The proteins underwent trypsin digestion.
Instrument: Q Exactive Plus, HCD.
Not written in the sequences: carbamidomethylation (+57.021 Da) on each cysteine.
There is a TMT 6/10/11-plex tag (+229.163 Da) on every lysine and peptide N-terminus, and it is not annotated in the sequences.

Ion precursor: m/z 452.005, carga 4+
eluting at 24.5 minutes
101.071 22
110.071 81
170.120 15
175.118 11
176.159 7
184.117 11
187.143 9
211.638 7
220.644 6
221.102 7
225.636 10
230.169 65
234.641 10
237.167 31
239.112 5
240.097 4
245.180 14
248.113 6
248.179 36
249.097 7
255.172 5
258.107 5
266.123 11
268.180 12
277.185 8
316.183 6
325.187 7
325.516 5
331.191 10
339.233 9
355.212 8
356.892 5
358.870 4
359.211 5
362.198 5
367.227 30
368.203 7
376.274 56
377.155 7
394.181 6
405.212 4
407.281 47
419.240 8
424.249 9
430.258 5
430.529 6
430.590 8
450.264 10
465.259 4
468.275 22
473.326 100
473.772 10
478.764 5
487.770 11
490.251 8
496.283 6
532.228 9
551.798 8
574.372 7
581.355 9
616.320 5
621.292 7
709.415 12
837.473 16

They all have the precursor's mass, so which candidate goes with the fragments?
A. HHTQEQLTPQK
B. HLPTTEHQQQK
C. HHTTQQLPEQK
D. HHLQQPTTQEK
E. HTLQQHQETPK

The peptide is HTLQQHQETPK (E). Compare the matched b and y ions: 3 for A, 3 for B, 3 for C, 3 for D and 18 for E.

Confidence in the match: 99%
Peaks accounted for:
* 101.071 = imm. Q
* 110.071 = imm. H
* 184.117 = b1^2+
* 225.636 = b2-H2O^2+
* 230.169 = cleaved tag
* 234.641 = b2^2+
* 237.167 = y2^2+
* 240.097 = int(QE-H2O)
* 258.107 = int(QE)
* 266.123 = int(QH)
* 325.516 = b6^3+
* 339.233 = a1
* 355.212 = b4^2+
* 367.227 = b1
* 368.203 = b7^3+
* 376.274 = y1
* 394.181 = int(QQH)
* 419.240 = b5^2+
* 450.264 = b2-H2O
* 468.275 = b2
* 473.326 = y2
* 478.764 = b6-H2O^2+
* 487.770 = b6^2+
* 551.798 = b7^2+
* 574.372 = y3
* 581.355 = b3
* 616.320 = b8^2+
* 709.415 = b4
* 837.473 = b5